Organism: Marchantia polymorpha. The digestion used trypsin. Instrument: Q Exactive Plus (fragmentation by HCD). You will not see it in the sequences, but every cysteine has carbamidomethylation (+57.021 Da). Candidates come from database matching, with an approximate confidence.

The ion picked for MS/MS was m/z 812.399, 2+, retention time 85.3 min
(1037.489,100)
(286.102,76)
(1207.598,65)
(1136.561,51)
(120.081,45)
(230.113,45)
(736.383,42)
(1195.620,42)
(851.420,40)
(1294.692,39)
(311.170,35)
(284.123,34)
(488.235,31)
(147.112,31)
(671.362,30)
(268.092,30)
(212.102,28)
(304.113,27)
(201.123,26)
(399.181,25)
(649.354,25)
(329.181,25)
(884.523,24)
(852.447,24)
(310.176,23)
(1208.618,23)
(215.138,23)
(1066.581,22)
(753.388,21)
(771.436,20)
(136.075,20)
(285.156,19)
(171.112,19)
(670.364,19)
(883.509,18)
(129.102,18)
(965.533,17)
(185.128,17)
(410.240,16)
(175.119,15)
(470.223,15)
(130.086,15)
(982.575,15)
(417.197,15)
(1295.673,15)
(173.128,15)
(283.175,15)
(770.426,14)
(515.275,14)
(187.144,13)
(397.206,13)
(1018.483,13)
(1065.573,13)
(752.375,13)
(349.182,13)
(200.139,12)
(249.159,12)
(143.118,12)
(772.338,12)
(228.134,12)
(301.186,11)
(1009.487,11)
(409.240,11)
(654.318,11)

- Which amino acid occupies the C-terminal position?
  The residue is lysine (K).

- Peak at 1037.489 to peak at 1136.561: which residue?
  They sit 99.072 apart, and that matches valine (V) (residue mass 99.068).

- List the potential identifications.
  {"DSTIAVWDSPLEYK": "99%"}

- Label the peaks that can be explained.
  y1-H2O (129.102); y1-NH3 (130.086); immonium Y (136.075); y1 (147.112); b3-H2O (286.102); b3 (304.113); y2 (310.176); b4-H2O (399.181); b4 (417.197); b5-H2O (470.223); b5 (488.235); y5 (649.354); y6 (736.383); y7 (851.420); y8 (1037.489); y9 (1136.561); y10 (1207.598)

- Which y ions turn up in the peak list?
  y1, y2, y5, y6, y7, y8, y9 and y10.

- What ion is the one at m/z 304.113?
  The ion b3 accounts for m/z 304.113: the first 3 residues (DST), charge 1+.